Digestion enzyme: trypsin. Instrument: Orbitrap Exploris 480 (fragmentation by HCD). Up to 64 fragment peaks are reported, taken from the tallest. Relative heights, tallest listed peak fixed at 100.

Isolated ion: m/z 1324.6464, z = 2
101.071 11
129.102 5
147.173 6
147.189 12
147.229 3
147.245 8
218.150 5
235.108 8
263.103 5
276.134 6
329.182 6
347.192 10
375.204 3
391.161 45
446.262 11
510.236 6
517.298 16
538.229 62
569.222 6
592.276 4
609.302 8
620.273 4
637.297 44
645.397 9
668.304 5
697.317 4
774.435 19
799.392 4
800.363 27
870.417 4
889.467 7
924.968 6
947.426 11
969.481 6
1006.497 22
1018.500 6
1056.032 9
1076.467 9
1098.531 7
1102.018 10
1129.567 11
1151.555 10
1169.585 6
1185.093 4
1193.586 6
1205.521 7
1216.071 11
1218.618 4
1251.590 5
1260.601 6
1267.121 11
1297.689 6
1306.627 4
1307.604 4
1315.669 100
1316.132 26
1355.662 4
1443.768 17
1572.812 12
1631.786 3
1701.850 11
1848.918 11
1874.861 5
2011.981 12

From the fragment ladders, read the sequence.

At charge 2+, a precursor m/z of 1324.6464 gives a neutral mass of 2647.278 Da.

y series read C-terminus first; origin at water plus a proton (19.018):
y2 218.150: +199.132 = maybe A + K; order not shown
y3 347.192: +129.042 = E
y4 446.262: +99.070 = V
y5 517.298: +71.036 = A
y6 645.397: +128.099 = K
y7 774.435: +129.038 = E
y8 889.467: +115.032 = D
y9 1018.500: +129.033 = E
y11 1218.618: +200.118 = maybe L/I + S, or T + V; order not shown
y12 1315.669: +97.051 = P
y13 1443.768: +128.099 = K
y14 1572.812: +129.044 = E
y15 1701.850: +129.038 = E
y16 1848.918: +147.068 = F
y17 2011.981: +163.063 = Y
Going from the last y ion to the whole peptide (MH+): 636.30 = an unresolved gap

b ions, from the N-terminus, starting at a proton (1.007):
b2 263.103: +262.096 = maybe D + F, or M + M; order not shown
b3 391.161: +128.058 = Q
b4 538.229: +147.068 = F
b5 637.297: +99.068 = V
b6 800.363: +163.066 = Y
b7 947.426: +147.063 = F
b8 1076.467: +129.041 = E
b9 1205.521: +129.054 = E
b? 1874.861: +669.340 = an unresolved gap

So far the sequence reads (262.096 Da)QFVYFEEKP(200.118 Da)EDEKAVE(199.132 Da), with masses in place of the unread parts.

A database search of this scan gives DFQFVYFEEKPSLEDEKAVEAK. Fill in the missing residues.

Gap 262.096 -> DF (262.095)
Gap 200.118 -> SL (200.116)
Gap 199.132 -> AK (199.132)
Whole peptide: calculated 2647.269 Da, measured 2647.278.

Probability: 99%
Labelled peaks: 218.150 = y2+, 347.192 = y3+, 446.262 = y4+, 517.298 = y5+, 645.397 = y6+, 774.435 = y7+, 889.467 = y8+, 1018.500 = y9+, 1218.618 = y11+, 1315.669 = y12+, 1443.768 = y13+, 1572.812 = y14+, 1701.850 = y15+, 1848.918 = y16+, 924.968 = y16++, 2011.981 = y17+, 1006.497 = y17++, 1056.032 = y18++, 1129.567 = y19++, 1193.586 = y20++, 1267.121 = y21++, 263.103 = b2+, 391.161 = b3+, 538.229 = b4+, 637.297 = b5+, 800.363 = b6+, 947.426 = b7+, 1076.467 = b8+, 1205.521 = b9+, 1874.861 = b15+, 1102.018 = b18++, 1151.555 = b19++, 1216.071 = b20++, 1251.590 = b21++, 129.102 = y1-H2O+, 329.182 = y3-H2O+, 1185.093 = y20-NH3++, 620.273 = b5-NH3+, 235.108 = a2+, 510.236 = a4+, 609.302 = a5+, 1316.132 = prec-NH3++, 276.134 = FQ internal, 375.204 = QFV internal, 569.222 = YFEE internal, 101.071 = imm(Q)